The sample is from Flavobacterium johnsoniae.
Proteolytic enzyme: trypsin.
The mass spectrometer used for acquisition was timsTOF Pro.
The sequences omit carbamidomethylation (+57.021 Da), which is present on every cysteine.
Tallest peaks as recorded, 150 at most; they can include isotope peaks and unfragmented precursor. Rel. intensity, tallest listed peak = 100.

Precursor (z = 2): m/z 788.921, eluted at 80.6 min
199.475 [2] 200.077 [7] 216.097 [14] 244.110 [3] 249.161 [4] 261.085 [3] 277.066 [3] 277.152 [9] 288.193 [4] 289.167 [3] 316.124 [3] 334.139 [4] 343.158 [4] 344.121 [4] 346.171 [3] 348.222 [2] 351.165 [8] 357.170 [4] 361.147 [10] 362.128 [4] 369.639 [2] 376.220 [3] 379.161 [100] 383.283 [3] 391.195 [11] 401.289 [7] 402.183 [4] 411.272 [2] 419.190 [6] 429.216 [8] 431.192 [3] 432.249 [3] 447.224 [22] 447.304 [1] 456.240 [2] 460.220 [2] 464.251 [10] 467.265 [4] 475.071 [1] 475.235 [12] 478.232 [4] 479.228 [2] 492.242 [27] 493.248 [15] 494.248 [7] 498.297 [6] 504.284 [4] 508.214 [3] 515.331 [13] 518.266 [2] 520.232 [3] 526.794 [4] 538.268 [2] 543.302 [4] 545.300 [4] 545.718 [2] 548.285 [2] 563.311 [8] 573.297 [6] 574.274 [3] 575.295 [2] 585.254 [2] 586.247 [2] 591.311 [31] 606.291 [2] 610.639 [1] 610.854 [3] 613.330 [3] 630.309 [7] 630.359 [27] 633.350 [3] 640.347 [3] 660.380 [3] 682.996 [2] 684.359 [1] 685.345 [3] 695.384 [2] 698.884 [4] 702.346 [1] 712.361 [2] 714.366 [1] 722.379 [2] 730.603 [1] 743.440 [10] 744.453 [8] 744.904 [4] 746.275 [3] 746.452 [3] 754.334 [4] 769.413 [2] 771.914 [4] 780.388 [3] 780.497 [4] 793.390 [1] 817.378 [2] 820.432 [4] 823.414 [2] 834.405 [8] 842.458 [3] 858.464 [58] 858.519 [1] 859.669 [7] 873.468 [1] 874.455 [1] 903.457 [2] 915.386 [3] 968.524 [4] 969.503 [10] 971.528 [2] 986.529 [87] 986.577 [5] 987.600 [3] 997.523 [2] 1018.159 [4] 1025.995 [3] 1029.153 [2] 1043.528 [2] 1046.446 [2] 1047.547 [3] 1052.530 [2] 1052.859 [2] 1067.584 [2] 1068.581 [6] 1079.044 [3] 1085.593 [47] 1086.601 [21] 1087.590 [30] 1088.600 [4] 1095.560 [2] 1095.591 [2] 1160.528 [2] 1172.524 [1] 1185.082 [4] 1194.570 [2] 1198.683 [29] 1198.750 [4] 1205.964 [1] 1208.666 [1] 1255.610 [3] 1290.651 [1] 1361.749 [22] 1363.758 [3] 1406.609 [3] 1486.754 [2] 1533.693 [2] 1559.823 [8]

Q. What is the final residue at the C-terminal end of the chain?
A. Arginine, R.

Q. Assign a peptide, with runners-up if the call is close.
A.
1. TNYIVQDIDNLLR (99%)

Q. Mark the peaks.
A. 216.10 is b2 | 351.17 is a3 | 361.15 is b3-H2O | 362.13 is b3-NH3 | 379.16 is b3 | 401.29 is y3 | 464.25 is a4 | 492.24 is b4 | 493.25 is b4 isotope | 494.25 is b4 2nd isotope | 498.30 is y4-NH3 | 504.28 is YIVQ internal | 515.33 is y4 | 543.30 is y9(2+) | 573.30 is b5-H2O | 591.31 is b5 | 613.33 is y5-NH3 | 630.36 is y5 | 702.35 is b6-NH3 | 743.44 is y6 | 817.38 is b7-NH3 | 834.41 is b7 | 858.46 is y7 | 968.52 is y8-H2O | 969.50 is y8-NH3 | 986.53 is y8 | 1067.58 is y9-H2O | 1068.58 is y9-NH3 | 1085.59 is y9 | 1086.60 is y9 isotope | 1198.68 is y10 | 1361.75 is y11

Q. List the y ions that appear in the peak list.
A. y3, y4, y5, y6, y7, y8, y9, y10 and y11.

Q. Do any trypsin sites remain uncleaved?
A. No, none.

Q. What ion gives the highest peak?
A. The m/z 379.161 peak is b3, meaning the first 3 residues (TNY), charge 1+.